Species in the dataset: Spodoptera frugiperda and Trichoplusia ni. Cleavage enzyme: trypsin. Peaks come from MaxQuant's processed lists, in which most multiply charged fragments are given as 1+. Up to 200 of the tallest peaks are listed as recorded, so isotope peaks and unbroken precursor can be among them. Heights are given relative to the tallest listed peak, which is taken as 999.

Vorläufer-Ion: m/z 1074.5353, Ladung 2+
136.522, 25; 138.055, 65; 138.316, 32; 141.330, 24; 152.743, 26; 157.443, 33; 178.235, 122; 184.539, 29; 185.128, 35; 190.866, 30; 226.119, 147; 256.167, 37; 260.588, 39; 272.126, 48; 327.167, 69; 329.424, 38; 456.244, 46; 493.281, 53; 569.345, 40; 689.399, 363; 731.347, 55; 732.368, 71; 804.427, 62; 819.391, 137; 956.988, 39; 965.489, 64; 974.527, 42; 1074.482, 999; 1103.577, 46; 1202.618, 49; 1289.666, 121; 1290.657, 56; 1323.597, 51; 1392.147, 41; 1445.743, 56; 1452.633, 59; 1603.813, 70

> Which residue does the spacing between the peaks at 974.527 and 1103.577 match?
It works out to 129.050, which fits glutamate (E) (residue mass 129.043).

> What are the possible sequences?
AM[Oxidation]PQTGTGVSVEAVDPVFQAK
Estimated confidence: 0.98

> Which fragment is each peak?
{"226.119": "internal PQ", "327.167": "internal PQT", "493.281": "y4", "689.399": "y6", "804.427": "y7", "956.988": "y19-NH3 2+", "965.489": "y19 2+", "974.527": "y9", "1103.577": "y10", "1202.618": "y11", "1289.666": "y12", "1445.743": "y14", "1603.813": "y16"}

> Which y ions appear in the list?
y4, y6, y7, y9, y10, y11, y12, y14, y16 and y19.

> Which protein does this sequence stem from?
26S proteasome non-ATPase regulatory subunit 14 (LOC118281829, A0A2H1VXS1, Spodoptera frugiperda), residues 75 to 95.

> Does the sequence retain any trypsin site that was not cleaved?
None were missed.